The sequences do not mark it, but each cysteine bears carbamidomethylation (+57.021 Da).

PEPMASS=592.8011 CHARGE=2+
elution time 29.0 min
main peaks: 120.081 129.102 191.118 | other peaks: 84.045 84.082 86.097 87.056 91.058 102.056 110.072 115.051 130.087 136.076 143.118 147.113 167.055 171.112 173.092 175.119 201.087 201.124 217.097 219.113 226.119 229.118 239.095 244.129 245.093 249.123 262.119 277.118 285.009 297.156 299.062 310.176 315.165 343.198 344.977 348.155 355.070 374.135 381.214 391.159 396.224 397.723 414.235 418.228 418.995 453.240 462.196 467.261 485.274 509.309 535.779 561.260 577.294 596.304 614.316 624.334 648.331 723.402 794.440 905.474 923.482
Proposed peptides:
#1 [Carbamyl]-AFEAVDKAYK, 0.99
Modifications: carbamylation on the N-terminus; Molecular formula: C54H81N13O17; Monoisotopic mass: 1183.5873 Da; From protein: DnaJ homolog subfamily C member 8 (DNAJC8, O75937); Residues: 99-108; Taxon: Homo sapiens; Observed mass: 1183.588 Da
Annotation:
| m/z | ion |
|---|---|
| 84.045 | imm. E-H2O |
| 84.082 | imm. K-NH3 |
| 87.056 | a1 |
| 102.056 | imm. E |
| 115.051 | b1 |
| 120.081 | imm. F |
| 129.102 | y1-H2O |
| 130.087 | y1-NH3 |
| 136.076 | imm. Y |
| 143.118 | int AV-CO |
| 147.113 | y1 |
| 171.112 | int AV |
| 173.092 | int EA-CO |
| 201.087 | int EA |
| 244.129 | int DK |
| 249.123 | int FE-CO |
| 262.119 | b2 |
| 277.118 | int FE |
| 310.176 | y2 |
| 315.165 | int DKA |
| 343.198 | int VDK |
| 348.155 | int FEA |
| 381.214 | y3 |
| 391.159 | b3 |
| 397.723 | y7++ |
| 414.235 | int AVDK |
| 453.240 | y8-H2O++ |
| 462.196 | b4 |
| 509.309 | y4 |
| 535.779 | y9++ |
| 561.260 | b5 |
| 624.334 | y5 |
| 723.402 | y6 |
| 794.440 | y7 |
| 905.474 | y8-H2O |
| 923.482 | y8 |

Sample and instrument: The sample is from Homo sapiens. Conditions of this sample: material: lung tissue; clinical group: lung squamous cell carcinoma tumor; method: label-free LC-MS/MS, Q Exactive, basic reversed-phase fractionation; fraction: bRPLC fraction 09. Digestion was done with trypsin. The spectra were recorded with HCD fragmentation.